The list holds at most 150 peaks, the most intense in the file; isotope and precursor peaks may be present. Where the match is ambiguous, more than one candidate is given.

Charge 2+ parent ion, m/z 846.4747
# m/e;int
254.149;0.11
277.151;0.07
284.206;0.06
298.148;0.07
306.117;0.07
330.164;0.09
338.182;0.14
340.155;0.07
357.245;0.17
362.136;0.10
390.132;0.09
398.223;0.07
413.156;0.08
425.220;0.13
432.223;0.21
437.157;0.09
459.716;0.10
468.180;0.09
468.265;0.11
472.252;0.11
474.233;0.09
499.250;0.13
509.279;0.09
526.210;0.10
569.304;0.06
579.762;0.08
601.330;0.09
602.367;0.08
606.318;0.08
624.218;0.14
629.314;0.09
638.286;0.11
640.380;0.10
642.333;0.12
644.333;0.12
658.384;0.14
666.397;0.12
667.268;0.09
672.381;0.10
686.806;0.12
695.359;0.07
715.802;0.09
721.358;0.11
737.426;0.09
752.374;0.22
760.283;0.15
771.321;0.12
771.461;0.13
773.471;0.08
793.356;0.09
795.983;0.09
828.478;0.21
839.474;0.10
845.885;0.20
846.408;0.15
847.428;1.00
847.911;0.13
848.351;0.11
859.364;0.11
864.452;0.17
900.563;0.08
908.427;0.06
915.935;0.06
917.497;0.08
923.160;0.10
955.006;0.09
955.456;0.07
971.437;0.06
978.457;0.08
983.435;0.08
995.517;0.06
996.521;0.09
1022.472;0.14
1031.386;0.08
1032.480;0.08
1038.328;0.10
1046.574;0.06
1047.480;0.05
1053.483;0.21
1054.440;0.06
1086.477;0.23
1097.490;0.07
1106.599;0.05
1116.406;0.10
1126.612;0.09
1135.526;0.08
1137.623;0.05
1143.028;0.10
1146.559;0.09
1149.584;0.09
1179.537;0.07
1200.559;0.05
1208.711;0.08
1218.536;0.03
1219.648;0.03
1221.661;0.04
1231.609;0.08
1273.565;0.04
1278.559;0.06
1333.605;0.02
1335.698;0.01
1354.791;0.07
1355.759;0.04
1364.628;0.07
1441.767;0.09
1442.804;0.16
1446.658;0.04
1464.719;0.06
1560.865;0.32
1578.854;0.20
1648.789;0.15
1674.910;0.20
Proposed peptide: LHSENGILGLGPFPLK
Estimated confidence: 0.45
Runners-up: none close
Measured neutral mass: 1690.935 Da
Peak annotations: b(3) = 338.18; y(3) = 357.25; b(10)-17^2 = 509.28; b(6) = 638.29; y(6) = 658.38; y(7) = 771.46; y(8) = 828.48; b(8) = 864.45; y(12)-17 = 1208.71; b(13) = 1335.70; y(13) = 1354.79; y(15)-18 = 1560.87; y(15) = 1578.85

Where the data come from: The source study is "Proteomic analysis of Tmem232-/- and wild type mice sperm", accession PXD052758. Species sampled: Mus musculus. Sample details: material: sperm from caudal epididymis; time: 8 weeks old; multiplexed genotypes: Tmem232 knockout and wild type. Digestion enzyme: trypsin. Analysis was carried out on timsTOF Pro. Multiply charged fragments may be listed at their singly charged m/z, since the data were charge-deconvoluted.